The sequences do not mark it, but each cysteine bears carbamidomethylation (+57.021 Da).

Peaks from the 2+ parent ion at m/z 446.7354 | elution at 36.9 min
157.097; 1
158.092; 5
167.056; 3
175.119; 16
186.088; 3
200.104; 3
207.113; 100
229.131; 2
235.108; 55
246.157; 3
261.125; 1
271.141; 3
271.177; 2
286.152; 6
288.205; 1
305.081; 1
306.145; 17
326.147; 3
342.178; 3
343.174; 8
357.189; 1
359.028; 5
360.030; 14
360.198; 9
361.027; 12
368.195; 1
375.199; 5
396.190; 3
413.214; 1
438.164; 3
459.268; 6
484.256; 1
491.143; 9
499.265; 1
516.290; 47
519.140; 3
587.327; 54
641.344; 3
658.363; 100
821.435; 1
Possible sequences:
- AYAAGVNAR | very high, 99%
PTMs: none
Elemental formula: C38H61N13O12
Intensity explained: 84%
Bond coverage: 7 of 8
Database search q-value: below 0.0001
From protein: Penicillin amidase family protein (SPO2078, Q5LRP7)
Protein positions: 138-146
Order not shown by the fragments: A1-Y2
Fragment ions:
175.119: y1+
246.157: y2+
360.198: y3+
459.268: y4+
516.290: y5+
587.327: y6+
658.363: y7+
235.108: b2+
306.145: b3+
158.092: y1-NH3+
229.131: y2-NH3+
343.174: y3-NH3+
499.265: y5-NH3+
207.113: a2+
157.097: int(GV)
186.088: int(NA)
200.104: int(AAG)
271.141: int(GVN)
342.178: int(AGVN)

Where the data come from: Organisms in this study: Alteromonas macleodii and Ruegeria pomeroyi DSS-3. Digestion of the proteins employed trypsin. Analysis was carried out on Orbitrap Fusion.